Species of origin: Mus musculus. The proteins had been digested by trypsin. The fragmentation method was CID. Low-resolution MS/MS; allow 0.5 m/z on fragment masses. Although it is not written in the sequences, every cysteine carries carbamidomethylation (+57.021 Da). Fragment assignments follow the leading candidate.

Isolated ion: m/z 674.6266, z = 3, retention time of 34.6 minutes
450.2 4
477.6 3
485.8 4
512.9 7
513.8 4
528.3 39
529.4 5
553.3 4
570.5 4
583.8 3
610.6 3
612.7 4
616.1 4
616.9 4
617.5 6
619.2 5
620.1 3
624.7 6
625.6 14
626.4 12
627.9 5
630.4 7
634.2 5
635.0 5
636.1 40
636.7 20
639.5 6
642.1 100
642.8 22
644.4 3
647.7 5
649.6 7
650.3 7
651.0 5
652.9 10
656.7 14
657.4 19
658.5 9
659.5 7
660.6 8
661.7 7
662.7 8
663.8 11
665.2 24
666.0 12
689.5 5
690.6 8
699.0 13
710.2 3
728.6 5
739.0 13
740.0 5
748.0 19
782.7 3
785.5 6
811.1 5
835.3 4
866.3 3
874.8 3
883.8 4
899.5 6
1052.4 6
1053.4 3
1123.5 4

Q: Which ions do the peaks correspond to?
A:
- y9^2, 450.2
- y10^2, 485.8
- y5, 528.3
- y5+i, 529.4
- b11-H3PO4^2, 570.5
- b13-H3PO4^2, 634.2
- precursor-H3PO4^3, 642.1
- y6, 657.4
- y6+i, 658.5
- b14-H3PO4^2, 699.0
- b14-H2O^2, 739.0
- b14^2, 748.0
- y8, 785.5
- y9, 899.5
- b9, 1052.4
- b9+i, 1053.4
- b10, 1123.5

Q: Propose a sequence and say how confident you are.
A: SWKGDDS[+79.9663]PVANGAEPAGQR
Confidence in the match: 0.90
Alternatives: S[+79.9663]WKGDDSPVANGAEPAGQR - 0.10
Localization is not certain.

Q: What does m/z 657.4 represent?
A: m/z 657.4 is identified as y6, representing the last 6 residues (EPAGQR), charge 1+.

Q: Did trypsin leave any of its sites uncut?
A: 1, C-terminal to K3.

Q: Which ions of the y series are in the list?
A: y5, y6, y8, y9 and y10.

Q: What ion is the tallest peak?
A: m/z 642.1: precursor-H3PO4^3, the whole peptide after loss of phosphoric acid.